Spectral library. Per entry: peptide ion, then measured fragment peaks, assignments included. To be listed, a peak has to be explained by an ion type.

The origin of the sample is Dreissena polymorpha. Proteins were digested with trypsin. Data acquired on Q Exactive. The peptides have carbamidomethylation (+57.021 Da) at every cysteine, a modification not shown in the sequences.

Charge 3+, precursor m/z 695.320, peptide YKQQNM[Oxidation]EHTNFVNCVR
175.119 46 y1
239.115 9 int. HT
275.139 9 b2-NH3
292.166 34 b2
420.223 36 b3
434.226 9 y3
548.262 65 y4
564.773 10 y9-H2O++
565.265 15 y9-NH3++
647.327 46 y5
662.327 10 b5
689.645 12 parent-NH3+++
768.841 10 b12++
794.395 43 y6
888.392 30 y14-NH3++
908.441 87 y7
1009.484 100 y8
1146.548 48 y9
ID confidence: near certain

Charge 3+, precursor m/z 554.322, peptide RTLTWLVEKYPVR
136.076 58 Imm-Y
159.091 62 Imm-W
175.119 100 y1
371.241 58 b3
472.286 26 b4
534.304 75 y4
630.369 17 a5
658.370 84 b5
662.400 58 y5
702.400 21 y11++
771.454 67 b6
773.438 10 y6-H2O
791.441 72 y6
842.527 11 a7
870.512 30 b7
890.511 47 y7
999.559 10 b8
ID confidence: near certain

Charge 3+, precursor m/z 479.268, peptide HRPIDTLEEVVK
102.055 46 Imm-E
110.072 46 Imm-H
129.102 100 y1-H2O
130.086 83 y1-NH3
147.113 96 y1
183.149 17 int. PI-CO
187.144 7 int. TL-CO
201.123 26 int. ID-CO
211.143 5 int. PI
215.139 6 int. TL
229.118 21 int. ID
241.083 6 int. EE-H2O
243.136 7 int. LE
246.181 48 y2
259.092 26 int. EE
277.140 22 b2-NH3
294.166 37 b2
310.169 77 b5++
326.171 6 int. PID
345.249 19 y3
351.686 7 b6-H2O++
358.160 22 int. EEV
360.693 29 b6++
372.176 5 int. LEE
408.229 10 b7-H2O++
408.722 6 b7-NH3++
417.230 29 b7++
481.756 76 b8++
546.279 76 b9++
587.293 8 b10-NH3++
603.337 24 y5
619.333 41 b5
702.368 34 b6-H2O
716.424 7 y6
720.375 32 b6
816.428 10 b7-NH3
817.451 16 y7
833.457 29 b7
962.499 28 b8
1091.551 53 b9
1190.603 8 b10
ID confidence: near certain

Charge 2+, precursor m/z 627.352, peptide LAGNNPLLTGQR
87.056 4 Imm-N
101.071 1 Imm-Q
129.066 1 int. AG
157.134 17 a2
172.072 7 int. GN
175.119 11 y1
183.149 6 int. PL-CO
185.128 17 b2
211.144 5 int. PL
229.093 2 int. NN
242.150 3 b3
243.108 4 int. AGN
286.114 4 int. GNN
303.177 2 y2
324.227 1 int. PLL
356.191 6 b4
357.151 4 int. AGNN
360.198 16 y3
392.737 6 y7++
444.218 3 y4-NH3
453.211 7 b5-NH3
461.247 30 y4
470.234 4 b5
550.262 3 b6-NH3
574.331 27 y5
687.415 12 y6
767.437 4 y7-NH3
784.467 100 y7
881.487 2 y8-NH3
898.511 15 y8
1012.550 4 y9
1052.547 3 y10-NH3
1069.575 23 y10
1123.574 1 y11-NH3
1140.606 4 y11
ID confidence: near certain

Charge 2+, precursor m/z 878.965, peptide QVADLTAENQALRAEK
129.102 26 y1-H2O
147.112 20 y1
187.072 12 int. AD
200.139 85 a2
210.124 10 b2-H2O
211.107 10 b2-NH3
228.135 41 b2
281.160 11 b3-H2O
282.146 8 b3-NH3
299.170 9 b3
396.187 46 b4-H2O
397.172 57 b4-NH3
414.200 11 b4
503.294 22 y4
509.273 8 b5-H2O
611.304 9 b6-NH3
616.383 8 y5
672.373 8 y12++
687.412 24 y6
765.397 12 y14++
765.902 19 y14++ iso1
796.893 7 b15-H2O++
806.423 7 y15-NH3++
815.464 20 y7
869.955 71 parent-H2O++
870.456 97 parent-NH3++
912.474 11 y8-NH3
929.526 37 y8
1058.565 55 y9
1112.583 7 y10-NH3
1129.598 77 y10
1230.640 100 y11
1343.723 50 y12
1458.757 34 y13
1529.791 82 y14
ID confidence: near certain